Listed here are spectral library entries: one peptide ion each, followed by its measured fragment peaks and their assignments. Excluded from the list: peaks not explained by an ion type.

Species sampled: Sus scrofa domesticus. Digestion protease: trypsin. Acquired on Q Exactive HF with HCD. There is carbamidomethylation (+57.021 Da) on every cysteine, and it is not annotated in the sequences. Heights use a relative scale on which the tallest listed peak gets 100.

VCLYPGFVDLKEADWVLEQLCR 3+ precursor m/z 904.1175
232.1118 12.1 a2
243.1333 3.5 internal-LE
246.1268 16.6 internal-CL-CO
260.1064 100.0 b2
274.1201 43.1 internal-CL
302.1501 21.1 internal-PGF
318.1214 3.2 y2-NH3
335.1498 7.4 y2
345.1924 4.5 a3
362.1724 2.9 internal-FVD
373.1882 74.9 b3
401.2190 11.6 internal-PGFV
437.1826 12.2 internal-CLY
448.2321 8.1 y3
508.2579 10.7 a4
516.2447 29.3 internal-PGFVD
536.2562 4.9 b4
576.2899 19.2 y4
705.3355 24.9 y5
773.8899 3.0 y12^2
774.3887 3.9 y12^2 M+1
801.4013 2.8 y6-NH3
818.4182 39.1 y6
917.4886 16.9 y7
937.4625 3.6 y15^2
1011.0166 3.7 y16^2
1039.5219 5.8 y17^2
1079.0452 5.2 y18-H2O^2
1079.5397 8.9 y18-NH3^2
1088.0487 69.1 y18^2
1103.5668 43.7 y8
1160.5708 3.1 y19-H2O^2
1169.5779 10.2 y19^2
1170.0839 17.7 y19^2 M+1
1218.5900 17.9 y9
1226.1199 3.2 y20^2
1259.6271 4.2 b21-H2O^2
1289.6306 30.7 y10
1400.6730 5.5 y11-H2O
1418.6779 78.8 y11
1546.7627 28.6 y12
1659.8317 14.7 y13
1774.8635 12.8 y14
1873.9576 4.3 y15
Assignment confidence: secure, 99%

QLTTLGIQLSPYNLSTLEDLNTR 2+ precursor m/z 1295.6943
185.0923 4.2 internal-SP
197.1293 6.4 internal-LT-H2O
214.1553 8.3 a2
215.1390 3.2 internal-LT
224.1405 3.1 b2-H2O
225.1239 4.2 b2-NH3
242.1504 18.0 b2
272.1619 3.5 internal-TLG
276.1663 3.9 y2
298.1765 6.0 internal-LSP
299.1721 8.7 internal-GIQ
325.1878 8.6 b3-H2O
329.1823 3.3 internal-QLS
343.1979 7.7 b3
375.1682 3.1 internal-PYN
390.2104 10.2 y3
391.1977 11.4 internal-YNL
412.2574 8.3 internal-LGIQ
426.2356 15.2 b4-H2O
427.2216 7.2 b4-NH3
444.2480 6.8 b4
503.2946 40.6 y4
529.3352 5.2 a5
539.3203 8.1 b5-H2O
540.3076 9.6 b5-NH3
557.3358 4.4 b5
596.3421 14.8 b6-H2O
597.3269 27.0 b6-NH3
614.3538 11.9 b6
618.3215 18.3 y5
699.4449 4.0 a7
709.4241 11.5 b7-H2O
727.4363 8.4 b7
747.3648 15.5 y6
837.4858 8.1 b8-H2O
855.4963 7.2 b8
860.4509 9.5 y7
950.5721 5.8 b9-H2O
951.5622 6.6 b9-NH3
961.4973 11.0 y8
968.5806 3.8 b9
1037.5944 3.7 b10-H2O
1048.5302 23.7 y9
1055.6152 3.1 b10
1161.6130 10.9 y10
1275.6548 10.8 y11
1438.7185 4.7 y12
1517.7604 3.4 y13-H2O
1518.7485 6.9 y13-NH3
1535.7727 100.0 y13
1604.8000 4.7 y14-H2O
1605.7953 7.0 y14-H2O M+1
1622.8088 69.5 y14
1735.8916 35.2 y15
1845.9514 5.1 y16-H2O
1846.9305 18.9 y16-NH3
1863.9484 32.4 y16
1977.0406 7.6 y17
2034.0692 27.6 y18
2147.1433 4.4 y19
2148.1396 6.6 y19 M+1
Assignment confidence: secure, 99%

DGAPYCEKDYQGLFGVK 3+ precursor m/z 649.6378
136.0760 22.8 imm(Y)
145.0610 22.7 a2
147.1131 18.0 y1
173.0560 100.0 b2
216.0980 10.8 a3
226.1182 2.8 internal-GAP
233.1288 46.2 internal-PY-CO
244.0930 20.7 b3
246.1820 6.6 y2
261.1239 20.3 internal-PY
262.0855 5.2 internal-CE-CO
290.0812 10.6 internal-CE
303.2035 20.7 y3
324.1016 4.9 internal-YC
341.1471 3.2 b4
375.2031 3.9 internal-GLFG
418.1750 4.5 internal-CEK
421.1551 19.1 internal-PYC
450.2712 22.8 y4
453.1436 2.9 internal-YCE
533.2062 3.1 internal-CEKD
550.1981 11.0 internal-PYCE
563.3574 6.5 y5
568.6080 20.0 y14^3
568.9432 35.9 y14^3 M+1
577.8157 4.8 y10^2
620.3776 34.9 y6
633.3340 3.7 y11-H2O^2
642.3412 4.2 y11^2
678.2902 6.8 internal-PYCEK
713.3464 3.1 y12-H2O^2
713.8428 11.1 y12-NH3^2
722.3502 37.7 y12^2
731.4131 8.4 y7-NH3
748.4374 12.1 y7
795.3679 4.1 y13-NH3^2
803.8813 33.7 y13^2
843.4119 3.1 y14-H2O^2
843.9033 4.1 y14-NH3^2
852.4132 42.9 y14^2
904.3495 4.5 b8-NH3
911.5000 20.9 y8
1008.5251 3.0 y9-H2O
1026.5256 28.2 y9
1154.6183 12.9 y10
1283.6611 10.8 y11
1443.6842 6.7 y12
1444.6899 6.9 y12 M+1
Assignment confidence: secure, 99%

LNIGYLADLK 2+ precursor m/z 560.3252
84.0814 4.1 imm(K-NH3)
86.0970 100.0 imm(L/I)
87.0559 1.1 imm(N)
88.0401 1.9 imm(D)
129.1025 8.7 y1-H2O
130.0864 3.6 y1-NH3
136.0759 10.4 imm(Y)
147.1130 11.7 y1
171.1133 1.5 internal-IG
185.1287 1.5 internal-LA
193.0974 2.7 internal-GY-CO
200.1397 19.2 a2
211.1080 19.3 b2-NH3
221.0923 5.1 internal-GY
228.1344 73.4 b2
242.1859 2.5 y2-H2O
249.1605 2.7 internal-YL-CO
260.1970 23.7 y2
277.1539 2.7 internal-YL
285.1559 2.7 internal-NIG
300.1556 9.2 internal-LAD
324.1913 1.3 b3-NH3
334.1758 10.2 internal-IGY
341.2188 1.4 b3
357.2143 1.4 y3-H2O
375.2239 10.0 y3
381.2132 3.4 b4-NH3
405.2151 3.2 internal-GYLA
413.2386 1.5 internal-LADL
446.2612 11.1 y4
463.2181 2.4 internal-YLAD
544.2761 1.1 b5-NH3
722.4081 7.9 y6
779.4299 28.8 y7
892.5147 14.0 y8
1006.5583 3.5 y9
Assignment confidence: secure, 99%

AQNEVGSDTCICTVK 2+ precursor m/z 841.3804
129.1020 3.8 y1-H2O
130.0861 2.8 y1-NH3
147.1128 7.0 y1
183.0765 19.0 b2-NH3
200.1031 45.2 b2
201.1233 2.2 internal-TV
216.0974 9.5 internal-NE-CO
226.0820 15.2 internal-NE-H2O
243.1084 4.5 internal-QN
244.0929 42.5 internal-NE
246.1816 4.2 y2
262.0848 4.3 internal-TC
297.1192 7.9 b3-NH3
314.1461 20.4 b3
325.1516 7.6 internal-NEV-H2O
343.1624 20.9 internal-NEV
347.2279 10.1 y3
354.1413 3.0 internal-QNE-H2O
372.1522 3.7 internal-QNE
415.1937 6.2 a4
425.1779 2.9 b4-H2O
426.1571 12.3 b4-NH3
443.1880 29.4 b4
507.2615 31.6 y4
514.2639 4.5 a5
524.2484 2.6 b5-H2O
525.2322 4.2 b5-NH3
542.2593 5.2 b5
620.3407 8.7 y5
733.3253 2.7 y13-NH3^2
780.3730 8.7 y6
881.4276 20.4 y7
996.4484 14.9 y8
1083.4802 15.0 y9
1122.4972 8.4 y10-H2O
1140.5020 100.0 y10
1221.5570 2.1 y11-H2O
1239.5707 32.8 y11
1350.5964 3.5 y12-H2O
1368.6055 8.1 y12
1465.6310 3.8 y13-NH3
1482.6625 12.7 y13
Assignment confidence: secure, 99%

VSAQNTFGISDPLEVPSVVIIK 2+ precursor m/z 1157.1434
169.0974 3.7 b2-H2O
183.1491 3.3 internal-PL-CO
187.1077 4.5 b2
200.1032 6.0 internal-AQ
211.1447 4.1 internal-PL
216.0982 5.9 internal-NT
240.1342 6.3 b3-H2O
243.1092 7.4 internal-QN
260.1971 9.0 y2
266.1500 8.4 internal-VPS-H2O
284.1605 11.2 internal-VPS
287.1355 6.0 internal-SAQ
314.1458 3.4 internal-AQN
340.1872 10.9 internal-PLE
363.1680 3.5 internal-NTF
373.2812 14.5 y3
383.2294 23.0 internal-VPSV
386.2037 5.3 b4
401.1758 4.4 internal-SAQN
420.1877 5.0 internal-NTFG
439.2557 14.6 internal-PLEV
472.3495 17.7 y4
483.2212 4.5 b5-NH3
496.3143 23.3 internal-PSVVI
500.2448 5.8 b5
571.4180 4.4 y5
583.2832 9.4 b6-H2O
584.2719 8.0 b6-NH3
601.2953 6.8 b6
609.3981 9.6 internal-PSVVII
730.3554 7.1 b7-H2O
731.3409 9.2 b7-NH3
748.3615 4.5 b7
755.5029 100.0 y7
787.3734 5.0 b8-H2O
788.3611 9.3 b8-NH3
805.3833 4.8 b8
854.5731 21.9 y8
900.4532 5.3 b9-H2O
901.4483 9.2 b9-NH3
918.4667 6.6 b9
983.6182 7.6 y9
1120.5219 4.3 b11
1193.7542 62.9 y11
1308.7802 14.1 y12
1395.8129 39.3 y13
1508.9039 6.0 y14
1565.9188 23.6 y15
1566.9229 24.8 y15 M+1
1712.9968 9.3 y16
Assignment confidence: secure, 99%